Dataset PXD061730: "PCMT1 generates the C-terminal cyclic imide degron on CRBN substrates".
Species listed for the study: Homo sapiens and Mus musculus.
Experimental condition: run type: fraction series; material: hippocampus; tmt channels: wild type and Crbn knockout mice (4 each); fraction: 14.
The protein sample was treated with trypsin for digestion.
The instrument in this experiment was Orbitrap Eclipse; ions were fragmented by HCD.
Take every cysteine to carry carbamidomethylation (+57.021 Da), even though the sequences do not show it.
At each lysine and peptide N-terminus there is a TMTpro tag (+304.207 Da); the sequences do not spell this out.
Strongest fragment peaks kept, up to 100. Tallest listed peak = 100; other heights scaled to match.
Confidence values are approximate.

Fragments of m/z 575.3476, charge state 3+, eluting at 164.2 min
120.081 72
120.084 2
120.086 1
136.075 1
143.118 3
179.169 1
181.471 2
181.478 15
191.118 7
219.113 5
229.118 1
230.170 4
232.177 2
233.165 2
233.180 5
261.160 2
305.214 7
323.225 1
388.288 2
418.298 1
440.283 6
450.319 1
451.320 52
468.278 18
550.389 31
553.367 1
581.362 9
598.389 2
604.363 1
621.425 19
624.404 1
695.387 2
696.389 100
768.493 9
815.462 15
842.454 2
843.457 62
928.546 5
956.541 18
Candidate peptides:
* YLDFIFAVK | almost certain, 99%
Chemical formula: C73[13C]14H132N12[15N]4O19; Monoisotopic mass: 1723.0206 Da; Error: +0.2 ppm; Bond coverage: 8 of 8; Order not fixed by the main ion series: none
Peak annotations:
| m/z | ion |
|---|---|
| 120.081 | imm F |
| 136.075 | imm Y |
| 191.118 | FA-CO internal |
| 219.113 | FA internal |
| 229.118 | LD internal |
| 233.165 | FI-CO internal |
| 261.160 | FI internal |
| 305.214 | cleaved tag |
| 440.283 | a1 |
| 451.320 | y1 |
| 468.278 | b1 |
| 550.389 | y2 |
| 553.367 | a2 |
| 581.362 | b2 |
| 621.425 | y3 |
| 696.389 | b3 |
| 768.493 | y4 |
| 815.462 | a4 |
| 843.457 | b4 |
| 928.546 | a5 |
| 956.541 | b5 |